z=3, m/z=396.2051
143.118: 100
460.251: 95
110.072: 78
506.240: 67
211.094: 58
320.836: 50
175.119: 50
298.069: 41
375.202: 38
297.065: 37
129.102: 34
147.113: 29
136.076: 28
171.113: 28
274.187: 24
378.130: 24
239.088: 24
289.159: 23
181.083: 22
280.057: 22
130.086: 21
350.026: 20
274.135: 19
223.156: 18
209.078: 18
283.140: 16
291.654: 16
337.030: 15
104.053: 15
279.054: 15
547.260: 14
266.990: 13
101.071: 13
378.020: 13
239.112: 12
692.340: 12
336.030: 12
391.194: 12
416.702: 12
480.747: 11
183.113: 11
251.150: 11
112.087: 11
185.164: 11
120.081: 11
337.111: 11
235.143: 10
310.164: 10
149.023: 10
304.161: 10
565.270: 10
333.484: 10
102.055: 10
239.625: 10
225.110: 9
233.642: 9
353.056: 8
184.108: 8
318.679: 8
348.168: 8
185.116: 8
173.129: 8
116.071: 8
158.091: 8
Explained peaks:
101.07	imm(Q)
102.06	imm(E)
104.05	imm(M)
110.07	imm(H)
112.09	imm(R-17)
158.09	y1-17
175.12	y1
184.11	b3^2
239.63	b4-17^2
283.14	b5-17^2
291.65	b5^2
304.16	y2
375.20	y3
506.24	y4
565.27	b5-17
692.34	y6
Best hit: KTHQSVMAER [confident]
Mods: none
Theoretical neutral mass: 1185.5924 Da
Intensity explained: 27%
Protein match: Tumor necrosis factor receptor superfamily member 11B (TR11B, B5XE89)
Residues: 283-292
Residues the ladder does not order: K1-H3

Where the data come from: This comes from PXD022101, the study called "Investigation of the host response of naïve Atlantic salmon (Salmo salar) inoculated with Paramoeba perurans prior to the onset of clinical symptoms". The material is from Salmo salar. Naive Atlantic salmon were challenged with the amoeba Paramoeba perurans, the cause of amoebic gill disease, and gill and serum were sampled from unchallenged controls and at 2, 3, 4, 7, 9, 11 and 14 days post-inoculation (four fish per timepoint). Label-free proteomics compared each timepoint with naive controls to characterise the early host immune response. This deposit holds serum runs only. Sample conditions: material: blood serum. Proteolytic enzyme: trypsin. Spectra were recorded on Q Exactive using HCD fragmentation.